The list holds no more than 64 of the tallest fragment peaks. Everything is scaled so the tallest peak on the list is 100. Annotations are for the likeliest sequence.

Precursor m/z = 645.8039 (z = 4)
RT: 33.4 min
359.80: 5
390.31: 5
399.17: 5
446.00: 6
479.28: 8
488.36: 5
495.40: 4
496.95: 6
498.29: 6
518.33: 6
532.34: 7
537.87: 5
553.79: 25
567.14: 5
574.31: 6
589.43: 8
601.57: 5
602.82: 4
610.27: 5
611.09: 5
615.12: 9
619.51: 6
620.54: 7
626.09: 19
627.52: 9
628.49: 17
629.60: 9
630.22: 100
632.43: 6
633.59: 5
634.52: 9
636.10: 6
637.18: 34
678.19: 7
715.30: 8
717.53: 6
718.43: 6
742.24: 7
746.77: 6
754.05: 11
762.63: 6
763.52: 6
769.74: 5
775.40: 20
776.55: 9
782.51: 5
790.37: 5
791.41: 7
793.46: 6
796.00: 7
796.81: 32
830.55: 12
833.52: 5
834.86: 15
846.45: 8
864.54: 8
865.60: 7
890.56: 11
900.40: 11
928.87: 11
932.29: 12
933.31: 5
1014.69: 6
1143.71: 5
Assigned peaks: 390.31 = y3; 479.28 = b4; 518.33 = y4; 589.43 = y5; 620.54 = y11^2; 626.09 = b5; 718.43 = y6; 782.51 = b7; 796.81 = b14^2; 833.52 = y7; 834.86 = y15^2; 890.56 = y8; 900.40 = y16^2; 928.87 = y17^2; 932.29 = b17^2
Candidate peptides:
1. [Carbamidomethyl]-HQGVM[Oxidation]VGMGQKDSYVGDEAQSKR, probability 45%
2. H[Carbamidomethyl]QGVM[Oxidation]VGMGQKDSYVGDEAQSKR, probability 15%
3. [Carbamidomethyl]-HQGVMVGM[Oxidation]GQKDSYVGDEAQSKR, probability 10%
4. something unlisted, probability 30%
Precursor neutral mass: 2579.186 Da

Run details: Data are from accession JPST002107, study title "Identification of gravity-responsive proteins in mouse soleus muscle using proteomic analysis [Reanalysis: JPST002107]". Taxonomy: Mus musculus. Recorded for this sample: strain: C57BL/6J; material: soleus muscle; treatment: hypergravity. Proteins were cut into peptides with trypsin. Instrument of acquisition: LTQ Orbitrap Elite. Fragment masses are of low resolution, good to about 0.5 m/z.